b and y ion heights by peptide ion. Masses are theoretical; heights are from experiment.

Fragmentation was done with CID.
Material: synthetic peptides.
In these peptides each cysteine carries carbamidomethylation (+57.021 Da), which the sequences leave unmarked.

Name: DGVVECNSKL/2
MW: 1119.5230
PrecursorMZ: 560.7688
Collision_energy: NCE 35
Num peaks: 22
173.06 2 b2+
260.20 5 y2+
272.12 53 b3+
311.15 1 y5++
347.23 4 y3+
371.19 28 b4+
375.68 1 y6++
425.21 12 y7++
461.27 6 y4+
474.74 9 y8++
495.22 24 b9++
500.24 17 b5+
503.26 3 y9++
621.30 23 y5+
660.27 8 b6+
750.35 68 y6+
774.31 5 b7+
849.41 100 y7+
861.34 19 b8+
948.48 1 y8+
989.44 18 b9+
1005.50 1 y9+

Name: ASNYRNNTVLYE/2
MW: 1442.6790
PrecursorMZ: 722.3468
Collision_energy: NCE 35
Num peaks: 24
273.12 1 b3+
311.12 49 y2+
424.21 33 y3+
436.18 1 b4+
510.75 3 b9++
523.28 7 y4+
567.29 25 b10++
586.29 1 y9++
592.28 11 b5+
624.32 3 y5+
643.31 4 y10++
648.82 95 b11++
686.83 1 y11++
706.33 2 b6+
738.37 1 y6+
820.37 5 b7+
852.41 2 y7+
921.42 14 b8+
1008.51 2 y8+
1020.49 94 b9+
1133.57 100 b10+
1171.57 2 y9+
1285.62 1 y10+
1296.63 2 b11+

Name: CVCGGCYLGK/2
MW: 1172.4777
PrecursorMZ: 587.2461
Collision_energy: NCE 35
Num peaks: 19
204.13 8 y2+
260.11 19 b2+
317.22 5 y3+
349.17 1 y6++
420.14 18 b3+
457.70 9 y8++
477.16 2 b4+
480.28 4 y4+
507.23 2 y9++
534.18 3 b5+
640.31 3 y5+
694.21 3 b6+
697.33 7 y6+
754.36 40 y7+
857.27 4 b7+
914.39 100 y8+
970.36 14 b8+
1013.45 1 y9+
1027.38 3 b9+

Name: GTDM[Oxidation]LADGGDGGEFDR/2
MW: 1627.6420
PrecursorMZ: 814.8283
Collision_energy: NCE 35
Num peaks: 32
274.10 1 b3+
290.15 5 y2+
421.14 5 b4+
437.21 24 y3+
455.19 1 y9++
534.22 14 b5+
548.22 1 y11++
566.26 10 y4+
604.76 1 y12++
605.26 26 b6+
623.28 13 y5+
678.28 17 y13++
680.30 52 y6+
720.29 35 b7+
735.79 19 y14++
777.31 11 b8+
786.32 5 y15++
795.33 27 y7+
834.33 7 b9+
852.35 30 y8+
909.37 99 y9+
949.36 27 b10+
1006.38 11 b11+
1024.40 100 y10+
1063.40 6 b12+
1095.43 75 y11+
1192.44 13 b13+
1208.52 23 y12+
1339.51 5 b14+
1355.55 1 y13+
1454.54 10 b15+
1470.58 1 y14+

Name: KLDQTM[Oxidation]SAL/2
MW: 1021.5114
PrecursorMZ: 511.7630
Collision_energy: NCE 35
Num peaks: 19
203.14 5 y2+
242.19 4 b2+
243.14 1 b4++
290.17 9 y3+
293.66 1 b5++
357.21 7 b3+
367.18 2 b6++
410.70 7 b7++
437.21 79 y4+
446.22 61 b8++
485.27 16 b4+
538.25 15 y5+
586.32 8 b5+
666.31 5 y6+
733.35 28 b6+
781.34 8 y7+
820.39 21 b7+
891.42 100 b8+
894.42 1 y8+

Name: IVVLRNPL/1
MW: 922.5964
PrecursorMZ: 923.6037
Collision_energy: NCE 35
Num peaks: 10
312.23 12 b3+
343.20 3 y3+
425.31 5 b4+
499.30 5 y4+
581.41 85 b5+
612.38 6 y5+
695.46 100 b6+
711.45 5 y6+
792.51 12 b7+
810.52 69 y7+

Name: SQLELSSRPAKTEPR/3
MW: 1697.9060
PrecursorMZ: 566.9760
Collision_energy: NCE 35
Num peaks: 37
175.12 2 y1+
201.11 1 y3++
216.10 22 b2+
272.17 45 y2+
315.68 1 y5++
329.18 8 b3+
351.20 1 y6++
399.73 3 y7++
401.21 1 y3+
451.24 2 b8++
458.22 5 b4+
477.78 3 y8++
499.77 1 b9++
502.26 4 y4+
521.29 7 y9++
535.29 6 b10++
564.81 1 y10++
571.31 1 b5+
599.33 1 b11++
621.35 52 y11++
630.36 2 y5+
649.86 2 b12++
658.34 2 b6+
685.87 48 y12++
701.39 4 y6+
714.38 91 b13++
742.41 100 y13++
745.37 1 b7+
762.90 1 b14++
798.45 11 y7+
806.44 1 y14++
901.47 4 b8+
954.55 1 y8+
998.53 1 b9+
1041.58 1 y9+
1069.56 1 b10+
1197.66 1 b11+

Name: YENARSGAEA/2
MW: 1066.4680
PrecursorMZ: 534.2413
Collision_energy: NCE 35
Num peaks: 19
219.10 3 y2+
290.13 1 y3+
293.11 30 b2+
347.16 1 y4+
361.17 1 b6++
388.19 1 y8++
407.16 5 b3+
425.20 7 b8++
434.19 5 y5+
478.19 6 b4+
489.72 100 b9++
590.29 10 y6+
634.29 11 b5+
661.33 10 y7+
721.33 4 b6+
775.37 47 y8+
778.35 2 b7+
849.38 17 b8+
904.41 4 y9+

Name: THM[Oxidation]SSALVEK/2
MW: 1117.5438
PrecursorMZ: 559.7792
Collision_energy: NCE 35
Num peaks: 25
239.11 49 b2+
276.16 9 y2+
280.18 1 y5++
280.61 1 b5++
316.13 1 b6++
323.69 2 y6++
367.21 1 y7++
372.67 1 b7++
375.22 8 y3+
386.15 12 b3+
422.21 1 b8++
473.18 5 b4+
486.73 6 b9++
488.31 8 y4+
509.26 45 y9++
559.34 1 y5+
560.21 1 b5+
631.25 4 b6+
646.38 8 y6+
733.41 33 y7+
744.33 8 b7+
843.40 18 b8+
880.44 100 y8+
972.45 16 b9+
1017.50 1 y9+

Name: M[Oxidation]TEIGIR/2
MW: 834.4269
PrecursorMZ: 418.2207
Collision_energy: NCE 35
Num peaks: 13
175.12 24 y1+
229.66 1 y4++
249.09 60 b2+
288.20 7 y2+
294.18 1 y5++
345.22 100 y3+
378.13 33 b3+
458.31 77 y4+
491.22 24 b4+
548.24 4 b5+
587.35 91 y5+
661.32 10 b6+
688.40 13 y6+

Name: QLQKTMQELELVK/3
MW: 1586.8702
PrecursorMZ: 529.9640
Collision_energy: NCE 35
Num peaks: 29
242.15 8 b2+
246.18 8 y2+
300.18 4 b5++
301.20 8 y5++
359.27 15 y3+
365.70 14 b6++
365.72 14 y6++
370.21 1 b3+
429.73 50 b7++
429.75 50 y7++
488.31 26 y4+
494.25 16 b8++
495.27 25 y8++
498.30 12 b4+
545.79 4 y9++
599.35 5 b5+
601.39 38 y5+
609.84 100 y10++
615.31 11 b10++
671.86 18 b11++
673.87 59 y11++
721.39 9 b12++
730.39 65 b6+
730.41 65 y12++
730.43 65 y6+
858.45 34 b7+
858.49 34 y7+
989.53 1 y8+
1090.58 1 y9+

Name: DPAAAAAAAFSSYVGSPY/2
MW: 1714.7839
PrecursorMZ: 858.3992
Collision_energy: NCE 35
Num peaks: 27
279.13 59 y2+
284.12 3 b3+
355.16 7 b4+
366.17 6 y3+
423.19 16 y4+
426.20 6 b5+
497.24 9 b6+
522.26 13 y5+
568.27 19 b7+
639.31 35 b8+
685.32 21 y6+
710.35 67 b9+
772.35 22 y7+
857.42 1 b10+
944.45 35 b11+
1006.45 48 y9+
1031.48 12 b12+
1077.49 29 y10+
1148.53 17 y11+
1194.54 10 b13+
1219.56 11 y12+
1290.60 7 y13+
1293.61 55 b14+
1350.63 12 b15+
1361.64 8 y14+
1432.67 3 y15+
1437.66 100 b16+

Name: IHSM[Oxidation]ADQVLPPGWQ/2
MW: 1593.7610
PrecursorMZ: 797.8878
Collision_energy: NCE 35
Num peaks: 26
251.15 1 b2+
333.16 1 y2+
338.18 1 b3+
390.18 1 y3+
400.17 1 b7++
485.22 1 b4+
487.23 3 y4+
506.25 1 b9++
554.78 1 b10++
556.25 1 b5+
584.28 100 y5+
603.30 1 b11++
671.28 1 b6+
697.37 6 y6+
724.85 11 b13++
898.41 6 b8+
924.49 1 y8+
1011.49 90 b9+
1039.52 1 y9+
1108.55 3 b10+
1110.56 1 y10+
1205.60 1 b11+
1257.59 1 y11+
1262.62 1 b12+
1344.63 1 y12+
1448.70 1 b13+

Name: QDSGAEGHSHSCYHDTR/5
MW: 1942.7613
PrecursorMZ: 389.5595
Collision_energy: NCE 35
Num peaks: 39
175.12 1 y1+
176.76 1 y4+++
196.10 1 y3++
244.09 2 b2+
276.17 14 y2+
284.45 1 y6+++
313.46 10 y7+++
331.12 1 b3+
336.14 2 b10+++
346.16 2 y5++
359.15 2 y8+++
365.15 1 b11+++
388.15 1 b4+
388.16 1 y9+++
391.19 1 y3+
418.49 1 b12+++
426.18 79 y6++
433.85 12 y10+++
435.17 1 b9++
452.85 100 y11+++
459.18 3 b5+
469.69 7 y7++
472.85 1 b13+++
503.70 1 b10++
519.55 13 y13+++
528.25 1 y4+
538.56 21 y14+++
567.57 4 y15+++
581.74 3 y9++
588.23 2 b6+
605.91 3 y16+++
627.23 1 b12++
650.27 1 y10++
691.32 1 y5+
743.30 1 y12++
777.29 1 b14++
834.81 1 b15++
851.35 1 y6+
938.38 1 y7+